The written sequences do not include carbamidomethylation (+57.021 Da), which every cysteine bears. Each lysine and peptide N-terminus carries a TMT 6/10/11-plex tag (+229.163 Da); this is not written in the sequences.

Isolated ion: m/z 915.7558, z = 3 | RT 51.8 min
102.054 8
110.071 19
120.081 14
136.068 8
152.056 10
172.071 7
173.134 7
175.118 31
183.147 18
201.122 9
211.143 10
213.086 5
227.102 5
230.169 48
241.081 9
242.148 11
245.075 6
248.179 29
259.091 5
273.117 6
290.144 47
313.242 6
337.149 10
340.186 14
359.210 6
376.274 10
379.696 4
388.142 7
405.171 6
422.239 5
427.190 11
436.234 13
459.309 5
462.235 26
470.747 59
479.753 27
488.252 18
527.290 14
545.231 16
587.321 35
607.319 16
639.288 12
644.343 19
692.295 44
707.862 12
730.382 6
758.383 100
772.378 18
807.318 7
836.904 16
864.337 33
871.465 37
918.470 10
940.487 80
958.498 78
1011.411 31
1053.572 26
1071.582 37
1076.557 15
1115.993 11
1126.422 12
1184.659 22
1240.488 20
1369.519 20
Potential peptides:
- EEVGNISILQENDFGDFGM(ox)DDR [99%]
Elemental formula: C113[13C]4H178N29[15N]O44S; Intensity explained: 62%; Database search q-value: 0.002; Organism: Homo sapiens; Precursor neutral mass: 2744.246 Da; Order not fixed by the main ion series: Q10-M19
Annotated peaks:
102.054  E immonium
120.081  F immonium
172.071  GN internal
175.118  y1
201.122  IS internal
230.169  intact tag
242.148  LQ internal
273.117  y2-NH3
290.144  y2
359.210  b1
388.142  y3-NH3
405.171  y3
488.252  b2
545.231  y5-CH4SO
587.321  b3
644.343  b4
692.295  y6-CH4SO
758.383  b5
807.318  y7-CH4SO
864.337  y8-CH4SO
871.465  b6
940.487  b7-H2O
958.498  b7
1011.411  y9-CH4SO
1053.572  b8-H2O
1071.582  b8
1184.659  b9
1369.519  y12-CH4SO

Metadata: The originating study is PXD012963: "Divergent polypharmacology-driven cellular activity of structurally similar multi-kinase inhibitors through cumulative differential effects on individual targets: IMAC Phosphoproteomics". Sample organism: Homo sapiens. The sample: strain: NCI-H1155; material: cells; health: lung cancer cell line; dose: 1 µM; time: 3 h; extract: IMAC phosphopeptide enrichment; tmt channels: DMSO vehicle, foretinib, cabozantinib (duplicates each). Digest: trypsin. These spectra were measured on Q Exactive.